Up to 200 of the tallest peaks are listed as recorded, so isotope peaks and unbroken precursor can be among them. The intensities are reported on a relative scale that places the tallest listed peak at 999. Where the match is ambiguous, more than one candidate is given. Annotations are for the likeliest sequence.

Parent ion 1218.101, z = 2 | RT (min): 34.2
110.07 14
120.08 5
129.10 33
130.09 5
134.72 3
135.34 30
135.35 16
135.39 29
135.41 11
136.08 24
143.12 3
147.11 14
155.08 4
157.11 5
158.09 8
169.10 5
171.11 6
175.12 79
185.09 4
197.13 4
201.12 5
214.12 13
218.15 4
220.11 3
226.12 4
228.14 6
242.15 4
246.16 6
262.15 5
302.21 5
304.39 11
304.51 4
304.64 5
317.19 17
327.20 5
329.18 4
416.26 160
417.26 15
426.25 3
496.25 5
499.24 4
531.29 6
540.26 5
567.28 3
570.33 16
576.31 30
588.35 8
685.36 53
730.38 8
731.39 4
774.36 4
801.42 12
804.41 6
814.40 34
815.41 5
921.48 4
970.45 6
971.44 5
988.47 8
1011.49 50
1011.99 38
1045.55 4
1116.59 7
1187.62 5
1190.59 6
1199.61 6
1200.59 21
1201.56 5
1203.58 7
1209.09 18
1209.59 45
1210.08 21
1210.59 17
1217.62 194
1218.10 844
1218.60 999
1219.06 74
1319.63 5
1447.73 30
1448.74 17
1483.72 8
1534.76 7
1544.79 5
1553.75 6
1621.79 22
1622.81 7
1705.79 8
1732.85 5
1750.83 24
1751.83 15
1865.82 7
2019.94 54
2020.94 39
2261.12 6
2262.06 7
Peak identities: y1 175.12, y2 246.16, y3 317.19, y4 416.26, y5 531.29, y7 730.38, y8 801.42, y10 1045.55, y11 1116.59, y12 1187.62, y14 1447.73, y15 1534.76, y16 1621.79, y17 1750.83, y19²⁺ 1011.49, b5 570.33, b6 685.36, b7 814.40, b9 988.47, b12 1319.63, b16 1705.79, b19 2019.94, b22 2261.12, y1-H2O 157.11, y1-NH3 158.09, y17-H2O 1732.85, b9-H2O 970.45, precursor-H2O²⁺ 1209.09, precursor-NH3²⁺ 1209.59, precursor²⁺ 1218.10, VA-CO internal 143.12, VA internal 171.11, SP internal 185.09, VAA internal 242.15, imm. Y 136.08, y4 iso1 417.26, y7 iso1 731.39, b7 iso1 815.41, b9-H2O iso1 971.44, y19²⁺ iso1 1011.99, precursor²⁺ iso1 1218.60, y14 iso1 1448.74, y17 iso1 1751.83, b19 iso1 2020.94
Candidates, best first: {"VKADRDESSPYAAMLAAQDVAAR": "almost certain, 99%"}
Mods: none
Calculated mass: 2434.1911 Da
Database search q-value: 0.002
Neutral mass: 2434.187 Da
Order not fixed by the main ion series: V1-D4, P10-Y11, M14-L15, A17-Q18

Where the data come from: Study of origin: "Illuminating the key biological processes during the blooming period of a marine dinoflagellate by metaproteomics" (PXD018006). Taxon: Prorocentrum donghaiense. Sample details: material: cells (field phytoplankton); setting: coastal sea, dinoflagellate bloom area; extract: tryptic peptides, high-pH reversed-phase fraction. Peptides were generated by digestion with trypsin. Data were collected with HCD fragmentation on Q Exactive HF.